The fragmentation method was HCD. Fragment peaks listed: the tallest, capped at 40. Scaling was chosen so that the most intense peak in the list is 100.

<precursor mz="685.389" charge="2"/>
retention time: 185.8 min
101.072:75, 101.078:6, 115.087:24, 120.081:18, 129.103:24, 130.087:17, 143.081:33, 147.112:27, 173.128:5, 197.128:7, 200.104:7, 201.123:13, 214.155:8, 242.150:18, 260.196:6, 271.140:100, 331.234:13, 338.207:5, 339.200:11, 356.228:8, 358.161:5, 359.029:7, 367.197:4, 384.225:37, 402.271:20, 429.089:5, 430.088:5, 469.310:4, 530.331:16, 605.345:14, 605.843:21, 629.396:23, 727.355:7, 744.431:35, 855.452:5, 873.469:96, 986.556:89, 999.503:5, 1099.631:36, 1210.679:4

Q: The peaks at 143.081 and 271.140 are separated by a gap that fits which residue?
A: The observed gap, 128.059, agrees with the residue mass of glutamine (Q), 128.059.

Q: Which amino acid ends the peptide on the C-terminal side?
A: K (lysine).

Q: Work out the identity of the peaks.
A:
- y1 +K, 147.112
- y2 +L, 260.196
- y3 +A, 331.234
- y4 +A, 402.271
- y5 +Q, 530.331
- y6 +V, 629.396
- y7 +D, 744.431
- y8 +E, 873.469
- y9 +L, 986.556
- y10 +L, 1099.631
- b2 +AA, 143.081
- b3 +Q, 271.140
- b4 +L, 384.225
- y1-18, 129.103
- y1-17, 130.087
- y8-18, 855.452
- y11-17, 1210.679
- y11-18^2+, 605.345
- y11-17^2+, 605.843
- b4-17, 367.197
- a2, 115.087
- a4, 356.228
- AQ internal, 200.104
- QL-28 internal, 214.155
- QL internal, 242.150
- LED internal, 358.161
- imm(Q), 101.072

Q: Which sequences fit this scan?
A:
1. AAQLLEDVQAALK | 0.99